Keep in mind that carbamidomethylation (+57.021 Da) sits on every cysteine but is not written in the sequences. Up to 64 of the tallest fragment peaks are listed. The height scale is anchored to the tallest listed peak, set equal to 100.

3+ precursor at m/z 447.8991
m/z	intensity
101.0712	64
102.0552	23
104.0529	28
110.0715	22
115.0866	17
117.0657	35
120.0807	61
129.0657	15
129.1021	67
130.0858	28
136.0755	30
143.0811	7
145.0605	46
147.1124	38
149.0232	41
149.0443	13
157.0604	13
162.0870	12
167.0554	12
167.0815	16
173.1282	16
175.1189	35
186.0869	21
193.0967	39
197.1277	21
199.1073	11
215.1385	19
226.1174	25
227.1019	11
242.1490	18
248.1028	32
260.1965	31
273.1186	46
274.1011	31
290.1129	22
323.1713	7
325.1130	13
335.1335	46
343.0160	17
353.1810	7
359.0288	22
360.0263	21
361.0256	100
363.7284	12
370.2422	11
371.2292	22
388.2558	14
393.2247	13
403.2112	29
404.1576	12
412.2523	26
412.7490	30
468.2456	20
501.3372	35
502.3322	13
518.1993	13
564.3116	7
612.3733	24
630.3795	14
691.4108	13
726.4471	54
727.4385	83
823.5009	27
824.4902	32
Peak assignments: y6 (727.4385); y1-H2O (129.1021); immonium Q (101.0712); b2 (145.0605); b3 (273.1186); y1 (147.1124); y4 (501.3372); a2 (117.0657); y7 (824.4902); y2 (260.1965); y7++ (412.7490); immonium M (104.0529); y1-NH3 (130.0858); y3-NH3 (371.2292); internal PQ(+0.98)IQ (468.2456); y5 (630.3795); y3 (388.2558); b5 (518.1993); y4 M+1 (502.3322); b4 (404.1576); y3-H2O (370.2422)
Best hit: SGQMNPPQ(+0.98)IQLK
Estimated confidence: moderate, 70%
Other possibilities: SGQMN(+0.98)PPQIQLK [very low, 25%]
The peaks do not settle the modification site.

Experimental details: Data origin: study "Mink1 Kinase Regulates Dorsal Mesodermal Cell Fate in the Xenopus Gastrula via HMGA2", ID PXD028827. Sampled organism(s): Xenopus tropicalis. Tandem mass spectra were obtained on LTQ Orbitrap Elite.